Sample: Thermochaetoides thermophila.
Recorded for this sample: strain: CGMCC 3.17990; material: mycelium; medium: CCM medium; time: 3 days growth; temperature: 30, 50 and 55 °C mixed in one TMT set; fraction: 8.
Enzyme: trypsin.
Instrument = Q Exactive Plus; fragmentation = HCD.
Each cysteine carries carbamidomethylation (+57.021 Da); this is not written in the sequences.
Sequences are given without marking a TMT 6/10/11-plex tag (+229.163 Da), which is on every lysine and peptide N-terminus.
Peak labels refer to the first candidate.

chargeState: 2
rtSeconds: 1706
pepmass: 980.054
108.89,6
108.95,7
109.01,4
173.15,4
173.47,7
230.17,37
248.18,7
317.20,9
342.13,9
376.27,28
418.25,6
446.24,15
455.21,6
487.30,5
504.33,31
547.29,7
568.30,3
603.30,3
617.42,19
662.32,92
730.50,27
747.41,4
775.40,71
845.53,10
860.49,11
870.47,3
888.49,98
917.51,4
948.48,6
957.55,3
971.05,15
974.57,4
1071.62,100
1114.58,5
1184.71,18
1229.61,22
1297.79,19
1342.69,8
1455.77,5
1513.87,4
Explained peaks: 230.17: tag ion; 317.20: b1; 342.13: internal PED; 376.27: y1; 418.25: a2; 446.24: b2; 455.21: internal LPED; 487.30: y2-NH3; 504.33: y2; 547.29: b3; 568.30: internal PEDII; 617.42: y3; 662.32: b4; 730.50: y4; 747.41: a5; 775.40: b5; 845.53: y5; 860.49: a6; 870.47: b6-H2O; 888.49: b6; 957.55: y6-NH3; 971.05: precursor-H2O++; 974.57: y6; 1071.62: y7; 1114.58: b8; 1184.71: y8; 1229.61: b9; 1297.79: y9; 1342.69: b10; 1455.77: b11; 1513.87: y11
Ranking:
- SETDLLPEDIIQK (very high)
PTMs: only the fixed ones | Chemical formula: C81[13C]8H149N17[15N]2O29 | Intensity explained: 94% | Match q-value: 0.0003 | Protein: Putative actin binding protein (CTHT_0059400, G0SER2) | Organism: Chaetomium thermophilum | Residues whose order the peaks leave open: none